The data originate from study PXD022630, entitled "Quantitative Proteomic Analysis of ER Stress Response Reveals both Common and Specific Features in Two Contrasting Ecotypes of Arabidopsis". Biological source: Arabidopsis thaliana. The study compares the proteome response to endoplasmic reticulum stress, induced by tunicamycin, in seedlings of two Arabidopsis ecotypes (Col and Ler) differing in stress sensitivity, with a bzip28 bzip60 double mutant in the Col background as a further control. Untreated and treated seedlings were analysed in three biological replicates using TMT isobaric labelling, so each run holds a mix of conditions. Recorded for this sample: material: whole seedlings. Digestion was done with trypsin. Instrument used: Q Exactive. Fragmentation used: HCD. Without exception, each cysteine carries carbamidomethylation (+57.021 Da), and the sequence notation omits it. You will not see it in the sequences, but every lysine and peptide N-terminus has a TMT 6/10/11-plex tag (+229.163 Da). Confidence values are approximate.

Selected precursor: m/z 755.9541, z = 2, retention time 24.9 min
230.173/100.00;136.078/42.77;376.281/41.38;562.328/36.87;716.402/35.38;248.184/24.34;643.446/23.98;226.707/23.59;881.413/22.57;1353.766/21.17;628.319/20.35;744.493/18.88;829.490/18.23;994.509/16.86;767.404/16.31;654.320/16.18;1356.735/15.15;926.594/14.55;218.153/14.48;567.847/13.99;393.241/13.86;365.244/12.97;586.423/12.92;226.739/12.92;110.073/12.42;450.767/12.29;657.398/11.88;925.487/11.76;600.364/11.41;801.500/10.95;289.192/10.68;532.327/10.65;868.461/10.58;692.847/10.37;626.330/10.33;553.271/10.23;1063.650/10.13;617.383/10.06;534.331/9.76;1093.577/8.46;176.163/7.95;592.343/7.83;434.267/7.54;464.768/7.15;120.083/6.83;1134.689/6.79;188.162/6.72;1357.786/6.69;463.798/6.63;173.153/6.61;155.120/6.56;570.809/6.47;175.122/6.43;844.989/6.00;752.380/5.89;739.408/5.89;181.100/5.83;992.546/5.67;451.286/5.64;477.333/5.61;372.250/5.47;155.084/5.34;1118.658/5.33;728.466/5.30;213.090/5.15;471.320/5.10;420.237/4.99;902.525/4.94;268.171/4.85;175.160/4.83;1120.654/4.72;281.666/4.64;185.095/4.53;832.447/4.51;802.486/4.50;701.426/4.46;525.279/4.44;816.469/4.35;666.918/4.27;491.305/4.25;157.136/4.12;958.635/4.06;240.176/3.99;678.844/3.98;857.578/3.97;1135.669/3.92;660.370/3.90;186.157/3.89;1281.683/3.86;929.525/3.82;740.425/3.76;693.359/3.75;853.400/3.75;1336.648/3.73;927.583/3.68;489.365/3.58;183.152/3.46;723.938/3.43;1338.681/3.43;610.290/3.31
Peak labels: 376.281 y1 +K, 489.365 y2 +L, 586.423 y3 +P, 643.446 y4 +G, 744.493 y5 +T, 857.578 y6 +I, 958.635 y7 +T, 1118.658 y8 +C, 393.241 b1 +Y, 553.271 b2 +C, 654.320 b3 +T, 767.404 b4 +I, 868.461 b5 +T, 925.487 b6 +G, 365.244 a1, 525.279 a2, 626.330 a3, 739.408 a4, 268.171 GPL internal, 136.078 imm. Y, 230.173 cleaved tag
Match: YCTITGPLK
Match probability: 99%
Calculated monoisotopic mass: 1509.8631 Da
Explained intensity: 35%
Bonds covered: 8 of 8
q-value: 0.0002